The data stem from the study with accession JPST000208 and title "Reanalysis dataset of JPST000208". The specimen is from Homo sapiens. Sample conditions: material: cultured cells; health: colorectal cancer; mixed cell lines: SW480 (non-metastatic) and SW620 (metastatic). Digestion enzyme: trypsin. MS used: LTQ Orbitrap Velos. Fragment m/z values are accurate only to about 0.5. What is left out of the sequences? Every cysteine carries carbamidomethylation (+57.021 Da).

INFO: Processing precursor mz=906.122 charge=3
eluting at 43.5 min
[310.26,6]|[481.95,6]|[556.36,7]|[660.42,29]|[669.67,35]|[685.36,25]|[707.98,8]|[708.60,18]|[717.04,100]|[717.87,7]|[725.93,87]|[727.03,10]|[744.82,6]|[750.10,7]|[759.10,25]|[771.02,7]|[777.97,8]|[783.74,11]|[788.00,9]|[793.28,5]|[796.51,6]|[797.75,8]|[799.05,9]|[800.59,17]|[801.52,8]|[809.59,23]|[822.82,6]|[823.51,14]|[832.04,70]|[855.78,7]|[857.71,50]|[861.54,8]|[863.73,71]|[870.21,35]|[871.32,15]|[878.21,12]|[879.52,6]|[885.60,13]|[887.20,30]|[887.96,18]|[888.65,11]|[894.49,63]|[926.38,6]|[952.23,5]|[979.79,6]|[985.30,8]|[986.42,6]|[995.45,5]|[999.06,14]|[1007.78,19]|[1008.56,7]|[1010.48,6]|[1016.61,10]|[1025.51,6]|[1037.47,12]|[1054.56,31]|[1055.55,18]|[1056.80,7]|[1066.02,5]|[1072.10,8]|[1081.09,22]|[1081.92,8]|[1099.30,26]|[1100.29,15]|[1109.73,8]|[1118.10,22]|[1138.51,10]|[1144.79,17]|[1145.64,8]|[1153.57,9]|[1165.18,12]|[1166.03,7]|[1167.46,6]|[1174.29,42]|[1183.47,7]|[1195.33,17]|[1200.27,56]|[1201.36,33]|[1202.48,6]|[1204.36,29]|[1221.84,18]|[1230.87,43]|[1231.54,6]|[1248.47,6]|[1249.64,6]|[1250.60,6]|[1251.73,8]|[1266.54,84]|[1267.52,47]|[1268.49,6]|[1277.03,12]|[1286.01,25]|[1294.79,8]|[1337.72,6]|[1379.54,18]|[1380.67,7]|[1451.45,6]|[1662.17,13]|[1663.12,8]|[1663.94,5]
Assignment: KKIWEQIQPDLHTNDECVATYK (99%)
Monoisotopic mass: 2715.3327 Da
Bonds covered: 18 of 21
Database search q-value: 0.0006
Protein match: Aminoacyl tRNA synthase complex-interacting multifunctional protein 1 (AIMP1, Q12904)
Position in protein: 268-289
Protein's organism: Homo sapiens
Neutral mass: 2715.344 Da
Assignments: y4 481.95, b4 556.36, y11 2+ 669.67, b5 685.36, y12 2+ 725.93, b12 2+ 759.10, y13 2+ 783.74, b13-H2O 2+ 800.59, b13 2+ 809.59, y14-H2O 2+ 822.82, y14 2+ 832.04, y21 3+ 863.73, y7 870.21, y7 iso1 871.32, b7 926.38, y16 2+ 952.23, y8 985.30, y8 iso1 986.42, y17 2+ 1016.61, b8-NH3 1037.47, b8 1054.56, b8 iso1 1055.55, y18-H2O 2+ 1072.10, y18 2+ 1081.09, y9 1099.30, y9 iso1 1100.29, b18 2+ 1118.10, b19 2+ 1153.57, y19 2+ 1174.29, y10 1200.27, y10 iso1 1201.36, b20 2+ 1204.36, y20 2+ 1230.87, b10-H2O 1248.47, b10-NH3 1249.64, b10 1266.54, b10 iso1 1267.52, y21 2+ 1294.79, b11 1379.54, b11 iso1 1380.67